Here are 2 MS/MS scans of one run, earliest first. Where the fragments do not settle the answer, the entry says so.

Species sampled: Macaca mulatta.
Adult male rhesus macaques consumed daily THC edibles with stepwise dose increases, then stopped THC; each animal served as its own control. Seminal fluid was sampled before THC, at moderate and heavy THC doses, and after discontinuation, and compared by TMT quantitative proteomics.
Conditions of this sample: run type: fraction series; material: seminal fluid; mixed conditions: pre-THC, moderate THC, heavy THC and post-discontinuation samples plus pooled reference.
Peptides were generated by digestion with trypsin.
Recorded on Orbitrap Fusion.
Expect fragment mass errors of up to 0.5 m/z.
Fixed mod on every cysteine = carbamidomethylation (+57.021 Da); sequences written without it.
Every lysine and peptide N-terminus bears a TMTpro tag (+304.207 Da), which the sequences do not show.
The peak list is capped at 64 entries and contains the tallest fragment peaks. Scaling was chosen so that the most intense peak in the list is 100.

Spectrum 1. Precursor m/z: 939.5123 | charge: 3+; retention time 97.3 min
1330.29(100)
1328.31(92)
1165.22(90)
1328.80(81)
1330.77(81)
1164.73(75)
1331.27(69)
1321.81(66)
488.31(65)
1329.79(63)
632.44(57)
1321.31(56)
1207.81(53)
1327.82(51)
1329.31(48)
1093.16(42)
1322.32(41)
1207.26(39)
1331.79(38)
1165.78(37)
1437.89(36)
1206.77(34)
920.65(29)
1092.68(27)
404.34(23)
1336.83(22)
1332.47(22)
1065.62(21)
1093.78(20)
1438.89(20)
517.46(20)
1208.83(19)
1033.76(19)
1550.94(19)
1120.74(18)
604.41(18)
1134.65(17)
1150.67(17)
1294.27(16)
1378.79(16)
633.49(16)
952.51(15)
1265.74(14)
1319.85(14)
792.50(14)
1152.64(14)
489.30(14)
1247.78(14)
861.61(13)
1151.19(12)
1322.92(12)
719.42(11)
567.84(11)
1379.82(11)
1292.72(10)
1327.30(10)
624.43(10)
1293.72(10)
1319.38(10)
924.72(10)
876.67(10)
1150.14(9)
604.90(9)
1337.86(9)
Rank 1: unidentified
Precursor neutral mass: 2815.515 Da

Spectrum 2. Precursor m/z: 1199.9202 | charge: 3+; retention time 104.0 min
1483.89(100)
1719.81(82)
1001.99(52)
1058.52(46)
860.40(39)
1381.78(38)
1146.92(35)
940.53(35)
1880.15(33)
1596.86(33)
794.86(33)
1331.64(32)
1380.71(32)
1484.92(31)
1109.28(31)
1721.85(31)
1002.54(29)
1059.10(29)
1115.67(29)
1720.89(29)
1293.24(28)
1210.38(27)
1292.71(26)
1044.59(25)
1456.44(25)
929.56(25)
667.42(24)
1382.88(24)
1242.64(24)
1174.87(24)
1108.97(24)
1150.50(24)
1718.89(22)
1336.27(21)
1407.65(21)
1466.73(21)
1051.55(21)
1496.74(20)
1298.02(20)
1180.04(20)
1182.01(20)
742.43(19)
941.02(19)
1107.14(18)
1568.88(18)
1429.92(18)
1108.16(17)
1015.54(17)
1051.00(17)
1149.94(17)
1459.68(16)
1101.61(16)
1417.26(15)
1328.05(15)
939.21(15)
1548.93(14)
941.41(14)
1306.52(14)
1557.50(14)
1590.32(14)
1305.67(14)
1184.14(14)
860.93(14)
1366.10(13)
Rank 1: no confident match
Precursor neutral mass: 3596.739 Da